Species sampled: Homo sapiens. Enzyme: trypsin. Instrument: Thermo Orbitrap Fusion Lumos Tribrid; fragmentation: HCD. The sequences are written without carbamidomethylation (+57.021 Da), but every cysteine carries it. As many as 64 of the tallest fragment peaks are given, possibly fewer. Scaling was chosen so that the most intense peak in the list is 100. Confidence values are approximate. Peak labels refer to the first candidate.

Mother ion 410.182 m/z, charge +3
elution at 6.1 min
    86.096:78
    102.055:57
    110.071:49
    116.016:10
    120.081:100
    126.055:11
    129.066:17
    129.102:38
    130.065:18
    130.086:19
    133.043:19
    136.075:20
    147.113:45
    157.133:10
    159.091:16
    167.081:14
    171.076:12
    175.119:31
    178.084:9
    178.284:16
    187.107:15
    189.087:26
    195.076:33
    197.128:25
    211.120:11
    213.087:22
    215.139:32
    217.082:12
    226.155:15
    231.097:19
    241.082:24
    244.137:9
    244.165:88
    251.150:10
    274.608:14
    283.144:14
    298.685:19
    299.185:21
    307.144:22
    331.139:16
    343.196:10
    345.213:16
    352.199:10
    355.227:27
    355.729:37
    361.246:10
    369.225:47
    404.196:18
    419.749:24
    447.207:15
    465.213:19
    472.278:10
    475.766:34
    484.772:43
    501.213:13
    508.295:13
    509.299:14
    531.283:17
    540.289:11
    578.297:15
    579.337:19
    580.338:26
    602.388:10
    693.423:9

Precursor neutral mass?
Applying (m/z − 1.00728) × 3 yields 1227.524 Da.

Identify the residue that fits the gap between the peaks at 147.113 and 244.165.
The observed gap, 97.052, agrees with the residue mass of proline (P), 97.053.

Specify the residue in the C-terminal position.
K, lysine.

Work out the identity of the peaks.
147.11 = y1 +K, 244.17 = y2 +P, 404.20 = y3 +C, 501.21 = y7^2+, 129.10 = y1-18, 130.09 = y1-17, 226.16 = y2-18, 86.10 = L/I immonium, 110.07 = H immonium, 133.04 = C(cam) immonium, 159.09 = W immonium

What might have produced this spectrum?
NIHWCNCPK
Confidence in the match: very high, 98%
Other contenders: none